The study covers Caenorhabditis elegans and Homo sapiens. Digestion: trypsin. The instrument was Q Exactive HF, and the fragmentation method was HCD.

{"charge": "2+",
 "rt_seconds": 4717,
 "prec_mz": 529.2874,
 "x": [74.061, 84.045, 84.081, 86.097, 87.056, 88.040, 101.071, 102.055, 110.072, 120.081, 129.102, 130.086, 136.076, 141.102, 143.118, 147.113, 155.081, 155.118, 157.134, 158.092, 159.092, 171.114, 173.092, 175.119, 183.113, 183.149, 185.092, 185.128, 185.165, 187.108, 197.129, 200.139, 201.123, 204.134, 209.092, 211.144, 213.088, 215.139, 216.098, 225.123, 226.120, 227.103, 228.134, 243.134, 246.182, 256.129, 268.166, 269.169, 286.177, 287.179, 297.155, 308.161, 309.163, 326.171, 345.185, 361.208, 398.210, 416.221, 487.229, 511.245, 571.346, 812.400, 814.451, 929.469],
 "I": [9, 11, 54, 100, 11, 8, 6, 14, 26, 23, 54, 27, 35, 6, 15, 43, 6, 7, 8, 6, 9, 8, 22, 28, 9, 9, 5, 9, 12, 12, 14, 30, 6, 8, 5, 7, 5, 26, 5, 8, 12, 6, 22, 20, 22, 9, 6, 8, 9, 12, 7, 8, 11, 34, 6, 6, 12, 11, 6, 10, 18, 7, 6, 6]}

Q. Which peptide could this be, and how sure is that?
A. KN(deam)GWPLDVK (99%)

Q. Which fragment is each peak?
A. 84.081: immonium K-NH3; 86.097: immonium L/I; 88.040: immonium D; 129.102: y1-H2O; 130.086: y1-NH3; 147.113: y1; 159.092: immonium W; 226.120: b2-H2O; 227.103: b2-NH3; 246.182: y2; 286.177: y5(2+); 326.171: internal-PLD; 361.208: y3; 487.229: b4; 571.346: y5; 812.400: b7; 814.451: y7; 929.469: y8

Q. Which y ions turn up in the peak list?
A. y1, y2, y3, y5, y7 and y8.